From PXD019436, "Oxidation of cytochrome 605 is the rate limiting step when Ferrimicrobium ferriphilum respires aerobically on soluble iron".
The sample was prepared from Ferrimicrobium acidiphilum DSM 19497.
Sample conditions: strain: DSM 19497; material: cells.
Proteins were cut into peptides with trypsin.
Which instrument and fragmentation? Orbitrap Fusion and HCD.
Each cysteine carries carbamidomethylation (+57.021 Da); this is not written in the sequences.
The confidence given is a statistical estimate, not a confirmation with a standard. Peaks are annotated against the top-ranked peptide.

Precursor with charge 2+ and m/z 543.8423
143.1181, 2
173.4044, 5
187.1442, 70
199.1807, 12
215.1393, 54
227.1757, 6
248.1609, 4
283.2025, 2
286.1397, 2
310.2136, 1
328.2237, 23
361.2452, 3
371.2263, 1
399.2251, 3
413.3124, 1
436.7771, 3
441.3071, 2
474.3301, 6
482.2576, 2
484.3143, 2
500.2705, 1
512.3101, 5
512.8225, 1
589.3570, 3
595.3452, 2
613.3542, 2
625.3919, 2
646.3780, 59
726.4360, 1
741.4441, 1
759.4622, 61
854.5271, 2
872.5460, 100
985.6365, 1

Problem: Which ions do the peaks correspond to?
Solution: y2+ = 248.1609, y3+ = 361.2452, y4+ = 474.3301, y5+ = 589.3570, y6+ = 646.3780, y7+ = 759.4622, y8+ = 872.5460, y8++ = 436.7771, y9+ = 985.6365, b2+ = 215.1393, b3+ = 328.2237, b4+ = 441.3071, b6+ = 613.3542, b7+ = 726.4360, y7-H2O++ = 371.2263, y9-H2O++ = 484.3143, b3-H2O+ = 310.2136, b6-H2O+ = 595.3452, a2+ = 187.1442, a4+ = 413.3124, int(LL-CO) = 199.1807, int(LL) = 227.1757, int(IGD) = 286.1397, int(LIGD) = 399.2251

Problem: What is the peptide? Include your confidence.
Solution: TLLIGDLLTK
Confidence: 99%
Could also be: none close

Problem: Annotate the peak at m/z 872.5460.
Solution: The peak at m/z 872.5460 belongs to y8+, i.e. the last 8 residues (LIGDLLTK), charge 1+.